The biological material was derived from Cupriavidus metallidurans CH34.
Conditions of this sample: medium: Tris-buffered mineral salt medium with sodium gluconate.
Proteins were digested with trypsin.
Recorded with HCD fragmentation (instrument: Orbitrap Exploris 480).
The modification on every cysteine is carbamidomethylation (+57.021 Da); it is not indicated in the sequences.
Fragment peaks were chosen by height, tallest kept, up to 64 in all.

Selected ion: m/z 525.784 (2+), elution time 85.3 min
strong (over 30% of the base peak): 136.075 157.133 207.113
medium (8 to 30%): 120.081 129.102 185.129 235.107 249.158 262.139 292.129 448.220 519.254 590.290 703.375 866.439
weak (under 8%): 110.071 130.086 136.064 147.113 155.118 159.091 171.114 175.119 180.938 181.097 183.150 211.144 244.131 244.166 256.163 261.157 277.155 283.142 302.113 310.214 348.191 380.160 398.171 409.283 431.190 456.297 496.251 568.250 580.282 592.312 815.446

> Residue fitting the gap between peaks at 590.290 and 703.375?
Delta = 113.085; match: leucine or isoleucine (L/I) (residue mass 113.084).

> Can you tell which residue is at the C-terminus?
The residue is lysine (K).

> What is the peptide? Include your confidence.
ALYLAAWDK
ID confidence: very high, 99%

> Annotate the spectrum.
147.113 y1; 262.139 y2; 448.220 y3; 519.254 y4; 590.290 y5; 703.375 y6; 866.439 y7; 185.129 b2; 348.191 b3; 129.102 y1-H2O; 130.086 y1-NH3; 244.131 y2-H2O; 431.190 y3-NH3; 157.133 a2; 249.158 internal LY-CO; 256.163 internal LAA; 277.155 internal LY; 302.113 internal WD; 136.075 immonium Y; 159.091 immonium W